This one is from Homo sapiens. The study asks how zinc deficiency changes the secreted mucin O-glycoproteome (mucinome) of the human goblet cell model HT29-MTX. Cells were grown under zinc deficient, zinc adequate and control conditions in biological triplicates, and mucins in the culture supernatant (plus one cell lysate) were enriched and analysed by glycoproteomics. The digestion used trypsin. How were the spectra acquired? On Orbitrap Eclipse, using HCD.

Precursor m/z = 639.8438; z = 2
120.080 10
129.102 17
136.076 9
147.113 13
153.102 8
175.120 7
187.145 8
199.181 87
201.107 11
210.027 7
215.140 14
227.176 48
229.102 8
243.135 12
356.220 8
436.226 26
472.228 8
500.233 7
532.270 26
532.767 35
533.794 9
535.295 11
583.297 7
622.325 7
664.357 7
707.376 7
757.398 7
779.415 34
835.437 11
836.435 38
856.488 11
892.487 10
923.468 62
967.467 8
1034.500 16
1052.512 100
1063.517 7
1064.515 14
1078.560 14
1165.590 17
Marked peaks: y1 147.113, y4 436.226, y5 535.295, y7 779.415, y8 836.435, y9 923.468, y10 1052.512, y11 1165.590, y11^2 583.297, b2 227.176, b3 356.220, y1-H2O 129.102, y6-H2O 664.357, y10-H2O 1034.500, a2 199.181, internal LE-CO 215.140, internal LE 243.135, imm. F 120.080
Ranking:
1) ILESGPFVSCVK [very strong, 99%]
Mods: none
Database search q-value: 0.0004